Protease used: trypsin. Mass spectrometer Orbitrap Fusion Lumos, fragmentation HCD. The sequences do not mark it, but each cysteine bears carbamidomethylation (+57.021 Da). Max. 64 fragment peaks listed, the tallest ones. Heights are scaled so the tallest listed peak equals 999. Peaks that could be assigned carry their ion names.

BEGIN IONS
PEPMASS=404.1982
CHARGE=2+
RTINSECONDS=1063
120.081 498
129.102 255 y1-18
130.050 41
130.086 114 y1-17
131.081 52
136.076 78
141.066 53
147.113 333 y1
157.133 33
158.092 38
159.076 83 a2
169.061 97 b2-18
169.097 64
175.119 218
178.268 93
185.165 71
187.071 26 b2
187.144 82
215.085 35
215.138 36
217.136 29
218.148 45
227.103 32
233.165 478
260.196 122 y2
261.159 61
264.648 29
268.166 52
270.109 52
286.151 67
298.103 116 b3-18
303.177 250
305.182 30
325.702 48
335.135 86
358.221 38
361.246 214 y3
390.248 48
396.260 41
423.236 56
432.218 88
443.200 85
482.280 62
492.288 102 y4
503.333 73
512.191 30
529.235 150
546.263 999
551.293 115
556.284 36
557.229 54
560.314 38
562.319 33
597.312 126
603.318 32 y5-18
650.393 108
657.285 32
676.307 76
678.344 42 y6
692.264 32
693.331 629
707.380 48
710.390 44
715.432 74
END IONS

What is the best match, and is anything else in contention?
EGEMTLK (high)

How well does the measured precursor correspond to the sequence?
The calculated value is m/z 404.1995, and the resulting error is -3.2 ppm.

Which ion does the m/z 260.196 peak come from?
m/z 260.196 is labelled y2, which refers to the last 2 residues (LK), charge 1+.

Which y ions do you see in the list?
y1, y2, y3, y4 and y6.